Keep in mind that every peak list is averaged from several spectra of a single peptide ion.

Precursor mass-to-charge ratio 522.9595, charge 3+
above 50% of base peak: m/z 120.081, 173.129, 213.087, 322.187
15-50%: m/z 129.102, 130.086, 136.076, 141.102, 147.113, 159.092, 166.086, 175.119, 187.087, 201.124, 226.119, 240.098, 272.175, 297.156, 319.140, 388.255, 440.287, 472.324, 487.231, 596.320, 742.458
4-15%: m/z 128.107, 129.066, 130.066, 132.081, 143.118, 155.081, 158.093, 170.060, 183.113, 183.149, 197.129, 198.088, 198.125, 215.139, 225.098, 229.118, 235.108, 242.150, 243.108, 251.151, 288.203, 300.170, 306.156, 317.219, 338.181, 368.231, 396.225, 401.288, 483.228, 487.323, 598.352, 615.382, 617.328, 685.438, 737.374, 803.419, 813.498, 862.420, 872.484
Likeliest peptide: IWPQAVEQQVAGLK
Confidence: 0.99
Modifications: none
Molecular formula: C72H115N19O20
Theoretical neutral mass: 1565.8566 Da
Matched intensity: 20%
Protein match: Ribonuclease R (rnr, P21499)
Residues: 236-249
Species: Escherichia coli
Order taken from the database: I1-W2, P3-A5, E7-Q8, G12-L13
Fragment annotation: {"129.102": "y1-H2O", "130.086": "y1-NH3", "147.113": "y1", "159.092": "imm(W)", "272.175": "a2", "300.170": "b2", "317.219": "y3", "388.255": "y4", "487.323": "y5", "596.320": "b5", "598.352": "y6-NH3", "615.382": "y6", "872.484": "y8"}

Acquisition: The sample analysed here came from Escherichia coli. These are HCD spectra.